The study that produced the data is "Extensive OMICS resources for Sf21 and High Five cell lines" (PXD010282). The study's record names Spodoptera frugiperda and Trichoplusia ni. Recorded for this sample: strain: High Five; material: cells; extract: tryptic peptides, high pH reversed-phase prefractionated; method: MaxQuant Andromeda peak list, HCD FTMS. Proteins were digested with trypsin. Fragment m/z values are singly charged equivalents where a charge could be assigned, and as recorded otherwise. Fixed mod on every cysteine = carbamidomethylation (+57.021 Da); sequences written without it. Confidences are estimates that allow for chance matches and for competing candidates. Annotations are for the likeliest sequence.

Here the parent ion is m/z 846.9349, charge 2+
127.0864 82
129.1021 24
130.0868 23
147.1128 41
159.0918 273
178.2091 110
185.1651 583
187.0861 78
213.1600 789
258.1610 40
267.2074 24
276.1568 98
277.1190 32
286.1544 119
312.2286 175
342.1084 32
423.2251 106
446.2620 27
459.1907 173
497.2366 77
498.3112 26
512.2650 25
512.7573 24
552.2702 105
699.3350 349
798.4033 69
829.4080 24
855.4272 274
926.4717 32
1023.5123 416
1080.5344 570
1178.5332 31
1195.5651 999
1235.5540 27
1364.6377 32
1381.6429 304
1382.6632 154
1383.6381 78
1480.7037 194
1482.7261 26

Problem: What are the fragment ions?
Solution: y1+ 147.1128 | y2+ 276.1568 | y3+ 423.2251 | y4+ 552.2702 | y5+ 699.3350 | y6+ 798.4033 | y7+ 855.4272 | y8+ 926.4717 | y9+ 1023.5123 | y9++ 512.2650 | y10+ 1080.5344 | y11+ 1195.5651 | y12+ 1381.6429 | y13+ 1480.7037 | b2+ 213.1600 | b3+ 312.2286 | b4+ 498.3112 | y1-H2O+ 129.1021 | y1-NH3+ 130.0868 | y11-NH3+ 1178.5332 | a2+ 185.1651 | internal VW-CO 258.1610 | internal FE 277.1190 | internal VW 286.1544 | immonium W 159.0918

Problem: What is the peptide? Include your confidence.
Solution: VIVWN[+0.9840]GPAGVFEFEK (confident)

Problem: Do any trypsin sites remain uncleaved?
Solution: No.